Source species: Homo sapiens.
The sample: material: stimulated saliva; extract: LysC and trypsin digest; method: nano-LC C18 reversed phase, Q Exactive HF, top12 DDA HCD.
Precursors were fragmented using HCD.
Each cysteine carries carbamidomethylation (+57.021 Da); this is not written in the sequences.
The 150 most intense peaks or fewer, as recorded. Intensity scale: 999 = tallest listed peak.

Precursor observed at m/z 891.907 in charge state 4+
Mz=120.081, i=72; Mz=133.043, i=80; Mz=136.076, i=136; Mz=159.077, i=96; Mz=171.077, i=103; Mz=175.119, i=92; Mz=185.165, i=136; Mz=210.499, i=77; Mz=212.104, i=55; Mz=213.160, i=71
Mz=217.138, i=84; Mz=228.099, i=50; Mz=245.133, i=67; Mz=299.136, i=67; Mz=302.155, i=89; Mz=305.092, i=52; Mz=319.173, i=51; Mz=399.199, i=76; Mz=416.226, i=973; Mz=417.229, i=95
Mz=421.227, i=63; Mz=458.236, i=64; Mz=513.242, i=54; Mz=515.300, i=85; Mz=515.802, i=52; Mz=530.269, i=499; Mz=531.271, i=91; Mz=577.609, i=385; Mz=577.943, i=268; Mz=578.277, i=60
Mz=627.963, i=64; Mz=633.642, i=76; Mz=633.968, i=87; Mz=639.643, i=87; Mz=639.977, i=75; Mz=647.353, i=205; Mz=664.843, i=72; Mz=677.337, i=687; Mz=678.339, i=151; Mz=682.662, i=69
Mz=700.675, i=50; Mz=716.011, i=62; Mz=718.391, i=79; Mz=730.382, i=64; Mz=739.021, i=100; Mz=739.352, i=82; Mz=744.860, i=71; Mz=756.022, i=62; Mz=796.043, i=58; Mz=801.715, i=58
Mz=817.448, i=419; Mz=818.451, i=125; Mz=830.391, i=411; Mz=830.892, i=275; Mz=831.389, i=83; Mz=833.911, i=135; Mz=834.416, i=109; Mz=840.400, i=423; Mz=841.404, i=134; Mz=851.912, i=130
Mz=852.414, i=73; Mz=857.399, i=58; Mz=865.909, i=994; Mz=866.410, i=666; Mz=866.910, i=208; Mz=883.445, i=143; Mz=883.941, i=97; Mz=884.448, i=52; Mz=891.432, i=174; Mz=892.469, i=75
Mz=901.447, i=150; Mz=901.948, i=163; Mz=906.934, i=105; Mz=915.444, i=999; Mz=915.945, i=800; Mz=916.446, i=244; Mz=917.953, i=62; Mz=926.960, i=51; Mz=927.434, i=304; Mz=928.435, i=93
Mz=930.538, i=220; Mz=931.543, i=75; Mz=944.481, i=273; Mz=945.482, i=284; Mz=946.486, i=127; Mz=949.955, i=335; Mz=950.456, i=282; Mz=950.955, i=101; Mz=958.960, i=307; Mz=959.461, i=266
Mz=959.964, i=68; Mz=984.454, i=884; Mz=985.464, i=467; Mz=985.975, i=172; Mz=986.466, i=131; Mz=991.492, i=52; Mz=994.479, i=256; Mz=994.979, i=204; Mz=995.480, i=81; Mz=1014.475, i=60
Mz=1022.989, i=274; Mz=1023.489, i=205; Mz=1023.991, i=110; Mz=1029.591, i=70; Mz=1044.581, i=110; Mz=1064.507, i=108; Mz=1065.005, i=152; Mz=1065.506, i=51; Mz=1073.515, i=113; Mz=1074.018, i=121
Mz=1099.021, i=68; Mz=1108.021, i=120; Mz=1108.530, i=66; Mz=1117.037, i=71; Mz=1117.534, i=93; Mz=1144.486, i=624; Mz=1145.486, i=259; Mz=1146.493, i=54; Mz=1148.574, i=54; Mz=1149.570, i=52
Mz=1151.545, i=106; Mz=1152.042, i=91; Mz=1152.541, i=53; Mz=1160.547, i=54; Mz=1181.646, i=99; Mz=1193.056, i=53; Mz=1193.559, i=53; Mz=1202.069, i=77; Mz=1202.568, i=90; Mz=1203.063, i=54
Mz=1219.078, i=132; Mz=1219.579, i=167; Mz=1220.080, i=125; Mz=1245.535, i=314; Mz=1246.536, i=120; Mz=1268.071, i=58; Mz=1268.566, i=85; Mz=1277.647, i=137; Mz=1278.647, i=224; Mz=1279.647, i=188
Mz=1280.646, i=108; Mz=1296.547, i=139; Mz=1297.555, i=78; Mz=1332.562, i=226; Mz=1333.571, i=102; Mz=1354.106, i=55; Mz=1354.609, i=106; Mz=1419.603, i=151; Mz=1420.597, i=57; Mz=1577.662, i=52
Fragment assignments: 175.12: y(1) +R, 319.17: y(3) +GS, 416.23: y(4) +P, 530.27: y(5) +N, 677.34: y(6) +F, 840.40: y(7) +Y, 927.43: y(8) +S, 984.45: y(9) +G, 1144.49: y(10) +C, 1245.54: y(11) +T, 1332.56: y(12) +S, 1419.60: y(13) +S, 1577.66: y(15) +GT, 647.35: b(5), 718.39: b(6) +A, 930.54: b(8) +VI, 1044.58: b(9) +N, 1181.65: b(10) +H, 664.84: b(11) 2+ +M(ox), 744.86: b(12) 2+ +C, 830.39: b(14) 2+ +GN, 865.91: b(15) 2+ +A, 577.61: b(15) 3+, 915.44: b(16) 2+ +V, 958.96: b(17) 2+ +S, 639.64: b(17) 3+, 994.48: b(18) 2+ +A, 1022.99: b(19) 2+ +G, 1073.52: b(20) 2+ +T, 716.01: b(20) 3+, 1117.04: b(21) 2+ +S, 1160.55: b(22) 2+ +S, 399.20: y(4)-NH3, 513.24: y(5)-NH3, 515.30: b(4)-NH3, 857.40: b(15)-NH3 2+, 906.93: b(16)-NH3 2+, 949.96: b(17)-H2O 2+, 1014.48: b(19)-NH3 2+, 1064.51: b(20)-H2O 2+, 1108.02: b(21)-H2O 2+, 1151.55: b(22)-H2O 2+, 1202.07: b(23)-H2O 2+, 1354.11: b(26)-H2O 2+, 1354.61: b(26)-NH3 2+, 159.08: internal SA, 185.17: internal VI-CO, 212.10: internal NP, 213.16: internal VI, 305.09: internal CGS, 120.08: F immonium, 133.04: C(cam) immonium, 136.08: Y immonium, 417.23: y(4) isotope, 531.27: y(5) isotope, 577.94: b(15) 3+ isotope, 578.28: b(15) 3+ 2nd isotope, 639.98: b(17) 3+ isotope, 678.34: y(6) isotope, 830.89: b(14) 2+ isotope, 831.39: b(14) 2+ 2nd isotope, 841.40: y(7) isotope, 866.41: b(15) 2+ isotope, 866.91: b(15) 2+ 2nd isotope, 915.95: b(16) 2+ isotope, 916.45: b(16) 2+ 2nd isotope, 928.44: y(8) isotope, 931.54: b(8) isotope, 950.46: b(17)-H2O 2+ isotope, 950.96: b(17)-H2O 2+ 2nd isotope, 959.46: b(17) 2+ isotope, 959.96: b(17) 2+ 2nd isotope, 985.46: y(9) isotope, 986.47: y(9) 2nd isotope, 994.98: b(18) 2+ isotope, 995.48: b(18) 2+ 2nd isotope, 1023.49: b(19) 2+ isotope, 1023.99: b(19) 2+ 2nd isotope, 1065.01: b(20)-H2O 2+ isotope, 1065.51: b(20)-H2O 2+ 2nd isotope, 1074.02: b(20) 2+ isotope, 1108.53: b(21)-H2O 2+ isotope, 1117.53: b(21) 2+ isotope, 1145.49: y(10) isotope, 1146.49: y(10) 2nd isotope, 1152.04: b(22)-H2O 2+ isotope, 1152.54: b(22)-H2O 2+ 2nd isotope, 1202.57: b(23)-H2O 2+ isotope, 1203.06: b(23)-H2O 2+ 2nd isotope, 1246.54: y(11) isotope, 1333.57: y(12) isotope, 1420.60: y(13) isotope
First choice: RIYVDAVINHM(ox)CGNAVSAGTSSTCGSYFNPGSR
Conf.: 0.99
Chemical formula: C148H230N46O51S3
Intensity explained: 75%
Bonds covered: 25 of 32
Precursor neutral mass: 3563.599 Da